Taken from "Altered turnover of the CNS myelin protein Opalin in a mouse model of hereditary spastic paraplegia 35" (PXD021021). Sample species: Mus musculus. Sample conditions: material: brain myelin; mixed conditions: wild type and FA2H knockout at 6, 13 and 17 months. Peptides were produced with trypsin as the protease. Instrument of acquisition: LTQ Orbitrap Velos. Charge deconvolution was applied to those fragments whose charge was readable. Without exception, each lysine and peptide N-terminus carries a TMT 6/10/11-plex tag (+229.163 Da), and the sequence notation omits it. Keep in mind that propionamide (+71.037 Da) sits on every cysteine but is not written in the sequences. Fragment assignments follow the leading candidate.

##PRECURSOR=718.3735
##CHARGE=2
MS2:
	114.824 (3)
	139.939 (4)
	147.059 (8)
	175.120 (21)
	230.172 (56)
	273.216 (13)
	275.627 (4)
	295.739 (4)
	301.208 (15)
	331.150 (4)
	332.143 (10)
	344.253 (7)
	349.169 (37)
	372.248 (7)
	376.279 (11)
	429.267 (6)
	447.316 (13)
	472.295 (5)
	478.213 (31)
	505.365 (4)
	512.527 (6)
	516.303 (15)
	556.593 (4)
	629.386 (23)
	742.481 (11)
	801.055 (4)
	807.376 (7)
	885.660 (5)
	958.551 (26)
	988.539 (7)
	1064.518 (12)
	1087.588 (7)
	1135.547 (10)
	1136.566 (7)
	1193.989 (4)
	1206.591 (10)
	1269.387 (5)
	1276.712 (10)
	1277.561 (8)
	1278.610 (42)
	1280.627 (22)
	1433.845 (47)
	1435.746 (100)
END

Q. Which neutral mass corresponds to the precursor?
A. Mass (neutral) 1434.732 Da, computed as (m/z − 1.00728) × 2.

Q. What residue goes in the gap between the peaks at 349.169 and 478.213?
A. The distance between the peaks is 129.044, which fits the residue mass of glutamate (E), 129.043.

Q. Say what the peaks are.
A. y1+ at 175.120, tag ion at 230.172, a1+ at 273.216, b1+ at 301.208, y2-NH3+ at 332.143, a2+ at 344.253, y2+ at 349.169, b2+ at 372.248, b3+ at 429.267, y3+ at 478.213, b4+ at 516.303, b5+ at 629.386, b6+ at 742.481, y6+ at 807.376, b8+ at 958.551, y9+ at 1064.518, b9+ at 1087.588, y10+ at 1135.547, precursor+ at 1435.746

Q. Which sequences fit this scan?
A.
#1 AAGSLLTDECR, 0.99

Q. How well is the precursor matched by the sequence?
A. Theoretical m/z 718.3743; mass error -1.1 ppm.

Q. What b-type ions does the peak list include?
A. b1, b2, b3, b4, b5, b6, b8 and b9.

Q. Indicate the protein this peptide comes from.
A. ADP-ribose glycohydrolase MACROD1 (Macrod1, Q922B1), residues 188 to 198.

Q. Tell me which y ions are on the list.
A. y1, y2, y3, y6, y9 and y10.